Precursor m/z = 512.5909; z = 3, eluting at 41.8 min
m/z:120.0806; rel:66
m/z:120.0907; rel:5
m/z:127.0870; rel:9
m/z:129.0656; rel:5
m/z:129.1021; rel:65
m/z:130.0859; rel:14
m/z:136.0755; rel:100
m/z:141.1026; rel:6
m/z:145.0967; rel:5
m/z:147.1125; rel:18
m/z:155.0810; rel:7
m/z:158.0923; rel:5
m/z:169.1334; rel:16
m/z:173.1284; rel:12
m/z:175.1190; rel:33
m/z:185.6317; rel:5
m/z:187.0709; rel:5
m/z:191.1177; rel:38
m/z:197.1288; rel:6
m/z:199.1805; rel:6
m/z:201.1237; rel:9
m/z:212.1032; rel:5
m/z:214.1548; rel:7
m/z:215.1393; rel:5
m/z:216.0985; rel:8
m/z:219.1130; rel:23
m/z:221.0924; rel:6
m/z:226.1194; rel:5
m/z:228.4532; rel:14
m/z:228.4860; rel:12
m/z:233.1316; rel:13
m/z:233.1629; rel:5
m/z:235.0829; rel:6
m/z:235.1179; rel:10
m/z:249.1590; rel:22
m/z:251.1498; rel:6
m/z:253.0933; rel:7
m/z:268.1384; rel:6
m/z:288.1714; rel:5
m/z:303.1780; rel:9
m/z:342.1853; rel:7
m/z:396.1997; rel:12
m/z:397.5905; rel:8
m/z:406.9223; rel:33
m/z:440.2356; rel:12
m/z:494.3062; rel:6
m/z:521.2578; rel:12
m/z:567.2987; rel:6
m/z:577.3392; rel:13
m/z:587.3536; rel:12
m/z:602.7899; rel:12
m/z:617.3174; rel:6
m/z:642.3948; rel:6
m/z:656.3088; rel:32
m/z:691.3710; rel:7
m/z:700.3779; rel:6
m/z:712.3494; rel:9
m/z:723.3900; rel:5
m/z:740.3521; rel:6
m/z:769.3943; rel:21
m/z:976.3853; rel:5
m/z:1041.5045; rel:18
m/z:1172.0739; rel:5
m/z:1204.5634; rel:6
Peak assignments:
* 175.1190 = y1
* 303.1780 = y2
* 440.2356 = y3
* 656.3088 = y5
* 769.3943 = y6
* 1041.5045 = y9
* 521.2578 = y9 2+
* 1204.5634 = y10
* 602.7899 = y10 2+
* 219.1130 = b2
* 158.0923 = y1-NH3
* 191.1177 = a2
* 173.1284 = int(LS-CO)
* 201.1237 = int(LS)
* 216.0985 = int(SQ)
* 221.0924 = int(YG)
* 120.0806 = imm F
* 136.0755 = imm Y
Candidate: AFIYGSQLSEHQR (prob. 99%)
Mods: none
Formula: C68H102N20O21
Calculated mass: 1534.7528 Da
Matched intensity: 48%
Taxon: Homo sapiens
Order taken from the database: A1-F2, G5-Q7, S9-E10

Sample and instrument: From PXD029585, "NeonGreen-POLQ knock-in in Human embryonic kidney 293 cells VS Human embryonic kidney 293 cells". Sample source (organism): Homo sapiens. Sample details: strain: HEK-293T; material: nuclear extract; extract: mNeonGreen-Trap immunoprecipitation. Digestion protease: trypsin. The instrument in this experiment was Orbitrap Exploris 480; ions were fragmented by HCD.